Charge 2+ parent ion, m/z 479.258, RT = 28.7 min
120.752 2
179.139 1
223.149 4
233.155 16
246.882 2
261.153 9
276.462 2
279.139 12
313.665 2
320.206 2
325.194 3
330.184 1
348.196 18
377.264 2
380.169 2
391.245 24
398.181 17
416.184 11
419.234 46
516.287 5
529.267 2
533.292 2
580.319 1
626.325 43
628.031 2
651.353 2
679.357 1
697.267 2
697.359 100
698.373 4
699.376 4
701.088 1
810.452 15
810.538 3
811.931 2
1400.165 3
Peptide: FIAPLHPY
Confidence in the match: 0.99
Mods: none; Intensity explained: 70%; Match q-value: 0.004; Protein: CAP20-like protein (PDIGIT_LOCUS8501, A0A9W4XNX9); Protein's organism: Periconia digitata; Cleavage: one end was not made by the enzyme; Residues the ladder does not order: P7-Y8
Ions assigned: 261.153 b2, 279.139 y2, 313.665 y5 2+, 398.181 y3-H2O, 416.184 y3, 419.234 int. APLH, 529.267 y4, 626.325 y5, 697.359 y6, 810.452 y7

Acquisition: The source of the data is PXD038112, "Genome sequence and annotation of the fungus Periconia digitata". Species: Periconia digitata. Proteomic data were generated to support genome annotation of the fungus Periconia digitata, grown in several liquid media. Mycelium proteins were extracted sequentially with different buffers and analysed by LC-MS/MS. Conditions of this sample: strain: Y3 (CNCM I-4278); material: mycelium. Protein cleavage by trypsin. Run on timsTOF Pro.